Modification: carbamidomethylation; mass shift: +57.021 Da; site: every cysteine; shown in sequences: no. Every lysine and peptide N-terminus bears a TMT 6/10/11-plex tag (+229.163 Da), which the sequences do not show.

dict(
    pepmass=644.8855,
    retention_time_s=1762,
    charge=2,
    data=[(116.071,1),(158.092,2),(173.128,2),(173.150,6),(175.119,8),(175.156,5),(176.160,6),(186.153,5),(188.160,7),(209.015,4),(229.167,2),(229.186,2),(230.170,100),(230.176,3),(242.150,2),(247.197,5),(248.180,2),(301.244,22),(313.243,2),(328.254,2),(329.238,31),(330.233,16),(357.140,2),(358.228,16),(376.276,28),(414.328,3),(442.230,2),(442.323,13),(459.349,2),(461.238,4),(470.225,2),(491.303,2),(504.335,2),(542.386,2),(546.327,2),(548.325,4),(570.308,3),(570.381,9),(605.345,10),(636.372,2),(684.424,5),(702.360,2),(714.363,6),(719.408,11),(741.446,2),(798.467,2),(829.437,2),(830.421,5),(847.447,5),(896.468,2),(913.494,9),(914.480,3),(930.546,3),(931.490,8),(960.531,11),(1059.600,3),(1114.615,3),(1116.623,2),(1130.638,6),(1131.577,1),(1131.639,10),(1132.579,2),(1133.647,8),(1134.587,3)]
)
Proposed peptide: VLQNGGDK (prob. 0.99)
Chemical formula: C50[13C]8H99N13[15N]2O17
Monoisotopic mass: 1287.7552 Da
Intensity explained: 60%
Backbone bonds with an ion: 7 of 7
Organism: Homo sapiens
Measured neutral mass: 1287.756 Da
Order not shown by the fragments: none
Fragment ions: intact tag = 230.170, a1 = 301.244, b1 = 329.238, y1 = 376.276, a2 = 414.328, b2 = 442.323, y2 = 491.303, a3 = 542.386, y3 = 548.325, b3 = 570.381, y4 = 605.345, prec-NH3++ = 636.372, b4 = 684.424, y5-NH3 = 702.360, b5 = 741.446, b6 = 798.467, y6-H2O = 829.437, y6-NH3 = 830.421, y6 = 847.447, b7-NH3 = 896.468, b7 = 913.494, y7 = 960.531

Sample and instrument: This one is from Homo sapiens. Sample details: run type: fraction series; material: cells; fraction: 4. Digest: trypsin. The peptide ions were fragmented by HCD; the mass spectrometer was Q Exactive HF.